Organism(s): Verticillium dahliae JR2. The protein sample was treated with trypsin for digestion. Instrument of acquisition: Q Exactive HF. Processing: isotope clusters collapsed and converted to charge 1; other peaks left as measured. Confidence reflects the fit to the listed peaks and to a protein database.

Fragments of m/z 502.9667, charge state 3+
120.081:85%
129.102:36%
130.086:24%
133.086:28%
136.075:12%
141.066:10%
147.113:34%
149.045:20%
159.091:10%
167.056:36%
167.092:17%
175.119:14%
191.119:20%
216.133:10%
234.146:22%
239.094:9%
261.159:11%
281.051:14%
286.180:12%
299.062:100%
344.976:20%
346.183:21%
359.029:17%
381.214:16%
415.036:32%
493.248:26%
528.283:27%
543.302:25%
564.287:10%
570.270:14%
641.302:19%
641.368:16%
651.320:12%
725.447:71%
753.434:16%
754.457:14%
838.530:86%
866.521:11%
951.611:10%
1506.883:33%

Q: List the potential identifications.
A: (-17.03)-QFRKPLIIFFSK [0.99]

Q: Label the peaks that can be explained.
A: F immonium at 120.08, y1-H2O at 129.10, y1-NH3 at 130.09, y1 at 147.11, y2-H2O at 216.13, y2 at 234.15, y3 at 381.21, y4 at 528.28, b4 at 543.30, y5 at 641.37, a6 at 725.45, b6 at 753.43, y6 at 754.46, a7 at 838.53, b7 at 866.52, prec at 1506.88

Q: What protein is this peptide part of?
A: 2-oxoglutarate dehydrogenase, mitochondrial (VDGE_10018, A0A444RYP0), residues 864 to 875; number of other genes with the same peptide: 1.